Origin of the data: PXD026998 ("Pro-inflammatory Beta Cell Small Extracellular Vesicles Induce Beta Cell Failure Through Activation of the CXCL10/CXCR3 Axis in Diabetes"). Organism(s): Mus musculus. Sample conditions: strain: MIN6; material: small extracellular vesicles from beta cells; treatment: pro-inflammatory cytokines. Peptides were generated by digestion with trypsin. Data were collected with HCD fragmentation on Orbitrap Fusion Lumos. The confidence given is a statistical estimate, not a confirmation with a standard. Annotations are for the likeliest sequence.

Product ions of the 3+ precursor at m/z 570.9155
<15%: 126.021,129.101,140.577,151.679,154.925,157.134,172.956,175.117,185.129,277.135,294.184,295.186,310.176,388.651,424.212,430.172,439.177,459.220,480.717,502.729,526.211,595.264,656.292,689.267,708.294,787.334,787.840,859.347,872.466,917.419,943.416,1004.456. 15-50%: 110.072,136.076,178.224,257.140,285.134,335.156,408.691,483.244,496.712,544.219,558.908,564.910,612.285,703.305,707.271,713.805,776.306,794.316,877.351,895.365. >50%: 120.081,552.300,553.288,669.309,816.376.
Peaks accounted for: 483.244 y4; 612.285 y5; 669.309 y6; 335.156 y6 2+; 816.376 y7; 408.691 y7 2+; 917.419 y8; 459.220 y8 2+; 1004.456 y9; 502.729 y9 2+; 656.292 y12 2+; 713.805 y13 2+; 787.334 y14 2+; 285.134 b2; 544.219 b5; 707.271 b6; 794.316 b7; 895.365 b8; 595.264 y5-NH3; 439.177 b4-H2O; 526.211 b5-H2O; 689.267 b6-H2O; 776.306 b7-H2O; 388.651 b7-H2O 2+; 877.351 b8-H2O; 257.140 a2; 564.910 prec-H2O 3+; 110.072 Imm-H; 120.081 Imm-F; 136.076 Imm-Y; 787.840 y14 2+ M+1
Proposed sequence: HFDGSYSTFGEHRGN [99%]
Chemical formula: C74H99N23O25
Theoretical neutral mass: 1709.7182 Da
Matched intensity: 68%
Organism: Bos taurus
Stretches of unproven order: G4-S5, H12-N15